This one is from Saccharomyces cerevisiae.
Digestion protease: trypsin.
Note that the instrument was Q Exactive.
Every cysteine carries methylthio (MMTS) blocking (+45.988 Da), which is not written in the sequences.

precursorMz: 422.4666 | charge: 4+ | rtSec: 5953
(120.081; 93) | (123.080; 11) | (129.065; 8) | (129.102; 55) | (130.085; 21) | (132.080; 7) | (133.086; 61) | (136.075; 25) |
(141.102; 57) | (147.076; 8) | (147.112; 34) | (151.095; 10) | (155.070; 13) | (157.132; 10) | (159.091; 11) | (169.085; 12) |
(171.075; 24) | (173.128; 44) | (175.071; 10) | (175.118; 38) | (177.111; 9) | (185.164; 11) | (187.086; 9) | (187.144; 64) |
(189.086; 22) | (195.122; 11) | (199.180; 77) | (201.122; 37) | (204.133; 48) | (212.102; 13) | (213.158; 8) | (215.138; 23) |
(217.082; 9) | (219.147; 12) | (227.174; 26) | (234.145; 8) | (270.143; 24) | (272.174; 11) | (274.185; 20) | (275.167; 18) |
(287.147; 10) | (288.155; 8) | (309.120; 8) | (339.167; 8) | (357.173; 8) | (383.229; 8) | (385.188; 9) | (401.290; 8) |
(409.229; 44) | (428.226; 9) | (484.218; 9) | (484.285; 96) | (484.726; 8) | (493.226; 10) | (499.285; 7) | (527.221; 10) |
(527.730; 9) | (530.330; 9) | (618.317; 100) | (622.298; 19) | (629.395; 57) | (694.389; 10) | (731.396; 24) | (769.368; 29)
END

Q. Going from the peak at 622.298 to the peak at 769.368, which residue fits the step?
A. gap=147.070; residue=phenylalanine (F); residue mass=147.068

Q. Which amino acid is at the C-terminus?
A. Residue: lysine (K).

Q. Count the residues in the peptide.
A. Number of residues: 16.

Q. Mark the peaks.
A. 147.11 is y1 +K | 234.15 is y2 +S | 428.23 is y4 +GH | 622.30 is y6 +GH | 769.37 is y7 +F | 385.19 is y7^2 | 493.23 is y9^2 +SE | 175.07 is b2 +SS | 288.16 is b3 +L | 129.10 is y1-H2O | 130.09 is y1-NH3 | 484.22 is y9-H2O^2 | 270.14 is b3-H2O | 383.23 is b4-H2O | 147.08 is a2 | 120.08 is imm. F

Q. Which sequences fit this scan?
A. SSLISLTSEFGHGHSK, confident

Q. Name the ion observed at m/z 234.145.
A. The ion at m/z 234.145 is y2, corresponding to the last 2 residues (SK), charge 1+.

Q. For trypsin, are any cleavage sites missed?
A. Missed cleavages: none.